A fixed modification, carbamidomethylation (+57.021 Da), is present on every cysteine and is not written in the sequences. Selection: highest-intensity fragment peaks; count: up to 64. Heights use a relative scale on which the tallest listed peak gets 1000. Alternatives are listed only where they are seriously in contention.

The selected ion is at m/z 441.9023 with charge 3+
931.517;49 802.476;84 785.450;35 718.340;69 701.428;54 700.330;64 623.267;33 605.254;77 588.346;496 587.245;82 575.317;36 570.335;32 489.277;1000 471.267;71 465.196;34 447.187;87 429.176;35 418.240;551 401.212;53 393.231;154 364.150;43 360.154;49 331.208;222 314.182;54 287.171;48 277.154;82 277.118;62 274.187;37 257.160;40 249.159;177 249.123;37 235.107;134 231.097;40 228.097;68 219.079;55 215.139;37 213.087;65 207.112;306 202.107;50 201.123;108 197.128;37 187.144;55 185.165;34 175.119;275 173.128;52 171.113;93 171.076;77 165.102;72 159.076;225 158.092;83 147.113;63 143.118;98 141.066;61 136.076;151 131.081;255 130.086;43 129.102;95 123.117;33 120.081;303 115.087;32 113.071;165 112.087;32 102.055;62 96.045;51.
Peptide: GTSFETIVASGVR
Estimated confidence: 0.99
Mods: none; Chemical formula: C57H94N16O20; Intensity explained: 76%; Bond coverage: 10 of 12; Protein match: Peptidase M24 (Cthe_0848, A3DDQ4); Precursor neutral mass: 1322.685 Da; Order taken from the database: G1-T2, S3-F4
Ion assignments:
489.28,y5
418.24,y4
588.35,y6
207.11,internal SF-CO
120.08,imm. F
175.12,y1
131.08,a2
159.08,b2
331.21,y3
393.23,y8-NH3^2
235.11,internal SF
143.12,internal VA-CO
171.11,internal VA
802.48,y8
158.09,y1-NH3
605.25,b6-H2O
471.27,y5-H2O
718.34,b7-H2O
228.10,b3-H2O
213.09,internal ET-H2O
102.06,imm. E
277.12,internal FE
141.07,b2-H2O
187.14,internal TI-CO
701.43,y7
314.18,y3-NH3
401.21,y4-NH3
931.52,y9
364.15,internal SFE
257.16,y2-NH3
231.10,internal ET
249.12,internal FE-CO
197.13,internal TI-H2O
274.19,y2
215.14,internal TI
785.45,y8-NH3
465.20,internal TSFE
623.27,b6
112.09,imm. R-NH3
570.34,y6-H2O

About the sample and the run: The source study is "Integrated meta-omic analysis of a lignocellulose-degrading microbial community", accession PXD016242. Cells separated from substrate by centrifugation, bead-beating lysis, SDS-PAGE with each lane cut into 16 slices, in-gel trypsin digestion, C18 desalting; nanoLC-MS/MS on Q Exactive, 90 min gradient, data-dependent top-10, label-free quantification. Conditions of this sample: organism: SEM1b microbial consortium (Ruminiclostridium thermocellum, Coprothermobacter proteolyticus, Methanothermobacter thermautotrophicus and others); material: cells from culture; medium: spruce cellulose medium; time: 18 h. Protease for the digest: trypsin. Recorded with HCD fragmentation (instrument: Q Exactive).